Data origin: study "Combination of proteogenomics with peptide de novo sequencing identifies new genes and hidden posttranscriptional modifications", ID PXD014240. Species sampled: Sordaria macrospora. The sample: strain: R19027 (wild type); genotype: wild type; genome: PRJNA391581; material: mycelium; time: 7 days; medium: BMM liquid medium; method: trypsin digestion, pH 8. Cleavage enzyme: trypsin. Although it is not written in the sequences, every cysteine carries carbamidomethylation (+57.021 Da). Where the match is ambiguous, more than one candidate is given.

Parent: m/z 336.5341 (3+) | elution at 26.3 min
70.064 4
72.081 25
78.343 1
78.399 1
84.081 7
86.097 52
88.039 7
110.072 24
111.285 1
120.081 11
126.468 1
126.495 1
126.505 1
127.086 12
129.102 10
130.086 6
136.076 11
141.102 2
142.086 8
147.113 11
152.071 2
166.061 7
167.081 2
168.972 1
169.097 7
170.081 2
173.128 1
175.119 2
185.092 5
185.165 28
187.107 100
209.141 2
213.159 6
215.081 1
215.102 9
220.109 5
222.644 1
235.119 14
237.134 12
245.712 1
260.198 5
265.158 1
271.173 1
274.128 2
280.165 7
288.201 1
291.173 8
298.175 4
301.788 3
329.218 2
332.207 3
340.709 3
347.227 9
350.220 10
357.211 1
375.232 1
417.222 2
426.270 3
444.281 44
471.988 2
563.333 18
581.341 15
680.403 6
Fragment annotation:
y1 +K 147.113
y2 +I 260.198
y3 +S 347.227
y4 +P 444.281
y4^2 222.644
y5 +H 581.341
y5^2 291.173
y6 +V 680.403
y6^2 340.709
b2 +DV 215.102
y1-H2O 129.102
y1-NH3 130.086
y3-H2O 329.218
y4-H2O 426.270
y5-H2O 563.333
a1 88.039
a2 187.107
internal PS-H2O 167.081
internal PS 185.092
internal VI-CO 185.165
internal VH-CO 209.141
internal VI 213.159
internal HP 235.119
internal VH 237.134
internal PSI-H2O 280.165
internal PSI 298.175
internal IVH 350.220
imm P 70.064
imm V 72.081
imm K-NH3 84.081
imm L/I 86.097
imm H 110.072
Ranked matches: {"DVIVHPSIK": "99%"}
Formula: C46H78N12O13
Calculated monoisotopic mass: 1006.5811 Da
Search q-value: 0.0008
Protein match: Thioredoxin domain-containing protein (SMACR_07435, A0A8S8ZLW2)
Position in protein: 190-198
Organism: Sordaria macrospora
Measured neutral mass: 1006.580 Da
Specificity: one end was not made by the enzyme
Residues whose order the peaks leave open: D1-V2